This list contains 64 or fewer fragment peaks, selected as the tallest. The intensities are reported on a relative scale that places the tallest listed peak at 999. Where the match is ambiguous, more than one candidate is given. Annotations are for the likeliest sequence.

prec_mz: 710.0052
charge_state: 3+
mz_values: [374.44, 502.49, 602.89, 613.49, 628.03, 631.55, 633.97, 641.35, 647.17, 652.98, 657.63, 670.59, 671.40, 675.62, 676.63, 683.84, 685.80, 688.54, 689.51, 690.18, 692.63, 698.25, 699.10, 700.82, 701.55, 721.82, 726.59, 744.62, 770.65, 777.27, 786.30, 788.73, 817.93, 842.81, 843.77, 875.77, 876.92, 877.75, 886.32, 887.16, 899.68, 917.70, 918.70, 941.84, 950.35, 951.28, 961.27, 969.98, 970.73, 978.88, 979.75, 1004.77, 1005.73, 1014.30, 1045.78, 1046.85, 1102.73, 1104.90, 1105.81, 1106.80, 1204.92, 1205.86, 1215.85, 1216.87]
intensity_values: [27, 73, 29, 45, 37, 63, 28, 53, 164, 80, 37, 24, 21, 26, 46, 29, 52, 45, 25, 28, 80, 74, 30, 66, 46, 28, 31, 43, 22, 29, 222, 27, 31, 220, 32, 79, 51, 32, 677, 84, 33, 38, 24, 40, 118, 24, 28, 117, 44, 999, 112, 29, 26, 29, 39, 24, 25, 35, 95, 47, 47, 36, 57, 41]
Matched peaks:
mz,ion
786.30,y13^2
842.81,y14^2
886.32,y15^2
950.35,y16^2
978.88,y17^2
Possible sequences:
#1 TAGQSLEQVMEEVIGDHER, probability 0.99
Chemical formula: C87H142N26O34S; Error: +1.7 ppm; Intensity explained: 45%; Cleavages seen: 5 of 18; Protein's organism: Selaginella moellendorffii; Neutral mass: 2126.994 Da

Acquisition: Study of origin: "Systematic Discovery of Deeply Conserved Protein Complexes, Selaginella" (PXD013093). The material is from Selaginella moellendorffii. The sample: run type: fraction series; material: green tissue; extract: native protein extract, size exclusion chromatography; fraction: SEC fraction 26. Cleaved with trypsin. MS used: Orbitrap Fusion Lumos. The fragment scans are low resolution (about ±0.5 m/z).